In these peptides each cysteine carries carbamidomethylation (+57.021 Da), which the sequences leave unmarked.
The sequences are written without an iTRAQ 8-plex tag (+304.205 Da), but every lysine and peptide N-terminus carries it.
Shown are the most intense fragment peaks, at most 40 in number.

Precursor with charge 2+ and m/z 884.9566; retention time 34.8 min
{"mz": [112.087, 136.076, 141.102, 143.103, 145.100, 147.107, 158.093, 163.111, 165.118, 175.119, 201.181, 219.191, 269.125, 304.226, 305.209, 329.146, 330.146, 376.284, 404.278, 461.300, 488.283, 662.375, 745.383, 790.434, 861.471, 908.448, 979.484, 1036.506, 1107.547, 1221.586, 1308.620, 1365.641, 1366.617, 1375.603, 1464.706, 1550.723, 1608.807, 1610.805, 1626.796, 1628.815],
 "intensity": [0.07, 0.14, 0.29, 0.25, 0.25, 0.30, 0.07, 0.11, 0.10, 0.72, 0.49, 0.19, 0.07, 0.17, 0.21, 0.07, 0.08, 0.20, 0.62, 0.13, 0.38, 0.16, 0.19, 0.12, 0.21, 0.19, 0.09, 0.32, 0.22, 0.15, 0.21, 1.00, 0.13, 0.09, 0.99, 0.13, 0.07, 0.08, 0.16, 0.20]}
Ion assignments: 175.119 (y1+), 488.283 (y4+), 745.383 (y7+), 908.448 (y8+), 979.484 (y9+), 1036.506 (y10+), 1107.547 (y11+), 1221.586 (y12+), 1308.620 (y13+), 1365.641 (y14+), 404.278 (b1+), 461.300 (b2+), 662.375 (b4+), 790.434 (b6+), 861.471 (b7+), 158.093 (y1-NH3+), 376.284 (a1+), 329.146 (int. GAEA), 112.087 (imm(R-NH3)), 136.076 (imm(Y))
Rank 1: VGSNAGAYGAEALER
Certainty: very strong
Modifications: only the fixed ones
Precursor mass error: -4.1 ppm
Intensity explained: 55%
From protein: Hemoglobin subunit alpha-2 (HBA2, P0CH26)
Order not shown by the fragments: G9-E11, A12-E14

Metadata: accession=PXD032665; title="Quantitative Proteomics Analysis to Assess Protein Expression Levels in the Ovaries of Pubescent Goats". Source organism: Capra hircus. Recorded for this sample: strain: Anhui white goat; material: ovary; itraq mix: prepubertal and pubertal ovaries. Protein cleavage by trypsin. The peptides were measured on Q Exactive HF.